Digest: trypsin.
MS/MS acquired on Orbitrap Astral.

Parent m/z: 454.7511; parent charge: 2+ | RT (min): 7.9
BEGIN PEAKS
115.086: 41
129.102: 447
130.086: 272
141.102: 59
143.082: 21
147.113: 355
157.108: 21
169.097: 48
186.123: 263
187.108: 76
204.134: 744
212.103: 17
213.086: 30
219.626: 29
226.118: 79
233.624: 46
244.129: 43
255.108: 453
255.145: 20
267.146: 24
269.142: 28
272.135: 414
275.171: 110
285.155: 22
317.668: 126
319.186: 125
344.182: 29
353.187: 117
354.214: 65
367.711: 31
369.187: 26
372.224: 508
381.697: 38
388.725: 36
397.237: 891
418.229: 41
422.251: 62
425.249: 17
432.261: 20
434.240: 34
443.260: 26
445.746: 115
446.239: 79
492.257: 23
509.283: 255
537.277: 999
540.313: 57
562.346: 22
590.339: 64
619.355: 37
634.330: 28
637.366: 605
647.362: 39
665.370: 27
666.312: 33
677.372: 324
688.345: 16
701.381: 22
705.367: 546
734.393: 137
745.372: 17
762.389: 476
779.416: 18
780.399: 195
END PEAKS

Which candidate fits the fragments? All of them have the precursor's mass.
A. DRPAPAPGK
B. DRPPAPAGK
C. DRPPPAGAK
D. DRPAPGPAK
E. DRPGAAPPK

B fits best. Count the b and y ions that match: 15 for A, 20 for B, 14 for C, 12 for D and 9 for E.

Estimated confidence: 99%
Fragment assignments:
y1-H2O: 129.102
y1-NH3: 130.086
internal-PA-CO: 141.102
y1: 147.113
internal-PA: 169.097
y2-H2O: 186.123
y2-NH3: 187.108
y2: 204.134
internal-PAG: 226.118
b4^2: 233.624
b2-NH3: 255.108
b5^2: 269.142
b2: 272.135
y3: 275.171
b6^2: 317.668
y7^2: 319.186
b7-H2O^2: 344.182
b7^2: 353.187
y4-H2O: 354.214
b3: 369.187
y4: 372.224
b8^2: 381.697
y8-NH3^2: 388.725
y8^2: 397.237
internal-RPPA: 422.251
internal-PPAPA: 434.240
y5: 443.260
precursor-H2O^2: 445.746
precursor-NH3^2: 446.239
a5: 509.283
b5: 537.277
y6: 540.313
b6: 634.330
y7: 637.366
a7: 677.372
b7-NH3: 688.345
b7: 705.367
a8: 734.393
b8: 762.389